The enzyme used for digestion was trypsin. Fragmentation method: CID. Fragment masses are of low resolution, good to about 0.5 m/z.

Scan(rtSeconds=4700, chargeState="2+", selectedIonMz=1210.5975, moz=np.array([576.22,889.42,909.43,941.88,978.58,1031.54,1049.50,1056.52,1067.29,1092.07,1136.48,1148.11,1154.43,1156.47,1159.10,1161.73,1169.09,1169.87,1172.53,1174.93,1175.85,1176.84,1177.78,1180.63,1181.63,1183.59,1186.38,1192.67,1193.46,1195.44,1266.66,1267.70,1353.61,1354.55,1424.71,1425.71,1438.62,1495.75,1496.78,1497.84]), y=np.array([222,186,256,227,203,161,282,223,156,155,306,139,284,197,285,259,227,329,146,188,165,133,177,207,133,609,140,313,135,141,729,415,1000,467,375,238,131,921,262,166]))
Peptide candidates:
1. ETTDTYTIAASPIFGYLGPSTSK (90%)
Chemical formula: C109H166N24O38
Theoretical neutral mass: 2419.1795 Da
Mass error: +0.4 ppm
Bond coverage: 7 of 22
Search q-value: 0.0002
Precursor neutral mass: 2419.180 Da
Residues the ladder does not order: E1-I8, P12-I13, G15-L17, G18-K23
Peak assignments:
- y6, 576.22
- y9, 909.43
- b10-H2O, 1049.50
- y10, 1056.52
- b11-H2O, 1136.48
- b11, 1154.43
- y12, 1266.66
- y12 13C, 1267.70
- y13, 1353.61
- y13 13C, 1354.55
- y14, 1424.71
- y14 13C, 1425.71
- y15, 1495.75
- y15 13C, 1496.78